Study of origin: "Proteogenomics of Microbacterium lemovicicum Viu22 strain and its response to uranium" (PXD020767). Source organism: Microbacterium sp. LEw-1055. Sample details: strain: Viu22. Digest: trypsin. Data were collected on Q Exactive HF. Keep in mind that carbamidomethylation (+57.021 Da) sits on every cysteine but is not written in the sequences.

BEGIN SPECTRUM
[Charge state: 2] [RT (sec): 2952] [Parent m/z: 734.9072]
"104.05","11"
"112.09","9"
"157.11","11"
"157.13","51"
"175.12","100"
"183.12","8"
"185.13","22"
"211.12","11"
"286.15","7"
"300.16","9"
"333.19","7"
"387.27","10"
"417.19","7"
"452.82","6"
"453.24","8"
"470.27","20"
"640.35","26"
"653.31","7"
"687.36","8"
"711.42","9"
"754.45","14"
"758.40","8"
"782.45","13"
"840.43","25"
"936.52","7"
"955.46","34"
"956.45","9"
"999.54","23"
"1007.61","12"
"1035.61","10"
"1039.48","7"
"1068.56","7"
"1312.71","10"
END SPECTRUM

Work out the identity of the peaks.
y1 +R 175.12
y6 687.36
y7 +A 758.40
y9 +LQ 999.54
y12 +ALE 1312.71
b4 470.27
b6 +LQ 711.42
b7 +A 782.45
b9 +PG 936.52
b10 +V 1035.61
y1-H2O 157.11
y2-NH3 286.15
y3-NH3 417.19
b2-NH3 211.12
b4-NH3 453.24
a7 754.45
a10 1007.61
int AL-CO 157.13
int AL 185.13
immonium M 104.05
immonium R-NH3 112.09

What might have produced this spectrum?
* RALELQAPGVMQR (prob. 99%)

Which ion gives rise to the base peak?
What appears at m/z 175.12 is y1, namely the last residue (R), charge 1+.

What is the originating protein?
ATP synthase subunit alpha (atpA, A0A147ESU5, Microbacterium testaceum), residues 131 to 143; number of other genes with the same peptide: 1.

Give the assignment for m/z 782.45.
Assignment for m/z 782.45: b7, i.e. the first 7 residues (RALELQA), charge 1+.

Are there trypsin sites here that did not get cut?
Number missed: 1, directly after R1.